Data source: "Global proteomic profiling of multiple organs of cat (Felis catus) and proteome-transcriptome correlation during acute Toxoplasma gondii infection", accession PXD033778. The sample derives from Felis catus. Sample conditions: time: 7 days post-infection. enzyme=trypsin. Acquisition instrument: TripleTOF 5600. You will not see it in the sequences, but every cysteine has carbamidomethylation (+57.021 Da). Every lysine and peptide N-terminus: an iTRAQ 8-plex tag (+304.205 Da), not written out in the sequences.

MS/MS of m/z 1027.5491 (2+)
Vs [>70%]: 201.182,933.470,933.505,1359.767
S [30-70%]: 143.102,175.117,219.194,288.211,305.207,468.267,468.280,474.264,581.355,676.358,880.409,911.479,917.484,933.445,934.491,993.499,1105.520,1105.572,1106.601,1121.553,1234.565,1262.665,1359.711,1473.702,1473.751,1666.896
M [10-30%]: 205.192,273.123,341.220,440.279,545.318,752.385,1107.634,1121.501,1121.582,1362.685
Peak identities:
| m/z | ion |
|---|---|
| 175.117 | y1 |
| 474.264 | y4 |
| 917.484 | y8 |
| 1473.751 | y13 |
| 468.280 | b1 |
| 581.355 | b2 |
| 911.479 | b5 |
| 440.279 | a1 |
ID: YISENLIINTDELGR
Reliability: fairly high
PTMs: only the fixed ones
Molecular formula: C83[13C]7H148N23[15N]O30
Calculated mass: 2053.0998 Da
Explained intensity: 18%
Source protein: T-complex protein 1 subunit alpha (TCP1, A0ABI7Z4U7)
Position in protein: 131-145
Taxon: Felis catus